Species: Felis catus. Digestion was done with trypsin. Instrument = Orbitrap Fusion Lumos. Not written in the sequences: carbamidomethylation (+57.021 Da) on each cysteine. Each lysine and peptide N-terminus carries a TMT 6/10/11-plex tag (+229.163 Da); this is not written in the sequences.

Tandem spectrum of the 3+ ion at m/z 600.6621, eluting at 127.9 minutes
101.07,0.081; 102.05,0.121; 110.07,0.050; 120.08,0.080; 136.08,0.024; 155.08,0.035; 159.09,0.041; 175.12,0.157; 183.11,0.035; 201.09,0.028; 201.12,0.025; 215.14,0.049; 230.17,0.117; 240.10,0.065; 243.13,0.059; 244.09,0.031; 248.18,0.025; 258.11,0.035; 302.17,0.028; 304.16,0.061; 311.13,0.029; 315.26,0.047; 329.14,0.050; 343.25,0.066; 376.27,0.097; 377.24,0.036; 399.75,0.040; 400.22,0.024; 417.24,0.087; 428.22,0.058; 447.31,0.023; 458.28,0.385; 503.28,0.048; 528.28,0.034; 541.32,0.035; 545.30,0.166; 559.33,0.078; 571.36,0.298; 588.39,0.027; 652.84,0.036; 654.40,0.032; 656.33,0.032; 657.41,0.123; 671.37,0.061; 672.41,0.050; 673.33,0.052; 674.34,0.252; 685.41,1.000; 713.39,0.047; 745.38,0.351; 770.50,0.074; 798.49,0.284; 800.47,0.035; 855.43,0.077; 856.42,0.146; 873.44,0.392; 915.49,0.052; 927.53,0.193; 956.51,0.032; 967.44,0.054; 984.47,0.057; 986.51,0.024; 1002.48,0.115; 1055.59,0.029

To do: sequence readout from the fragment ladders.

The precursor ion at m/z 600.6621 carries charge 3+, so its neutral mass is 1798.964 Da.

Beginning at water plus a proton (19.018), read the y ions from the C-terminus:
y1 175.12: +156.10 = R
y2 304.16: +129.04 = E
y3 417.24: +113.08 = L/I
y4 545.30: +128.06 = Q
y5 674.34: +129.04 = E
y6 745.38: +71.04 = A
y7 873.44: +128.06 = Q
y8 1002.48: +129.04 = E
Interval from the last y ion to the full peptide (MH+): 797.49 = a gap that this step does not resolve

The b ions, taken from the N-terminus, build up from a proton (1.007):
b1 343.25: +342.24 = L/I with the terminal +229.16
b2 458.28: +115.03 = D
b3 571.36: +113.08 = L/I
b4 685.41: +114.05 = N
b5 798.49: +113.08 = L/I
b6 927.53: +129.04 = E
b7 1055.59: +128.06 = Q

The matching sequence is IDLNLEQAEQLER, which has a calculated mass of 1798.963 Da. These steps cannot tell L from I.

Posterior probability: 99%
Peak identities: 685.41: b4, 873.44: y7, 458.28: b2, 745.38: y6, 571.36: b3, 798.49: b5, 674.34: y5, 927.53: b6, 545.30: y4, 175.12: y1, 856.42: y7-NH3, 657.41: a4, 102.05: immonium E, 230.17: intact tag, 1002.48: y8, 417.24: y3, 101.07: immonium Q, 855.43: y7-H2O, 770.50: a5, 343.25: b1, 240.10: int. EQ-H2O, 304.16: y2, 243.13: int. LE, 428.22: y7-H2O++, 984.47: y8-H2O, 329.14: int. EQA, 215.14: int. LE-CO, 315.26: a1, 258.11: int. EQ, 528.28: y4-NH3, 656.33: y5-H2O, 1055.59: b7, 311.13: int. EQA-H2O, 201.09: int. AE, 400.22: y3-NH3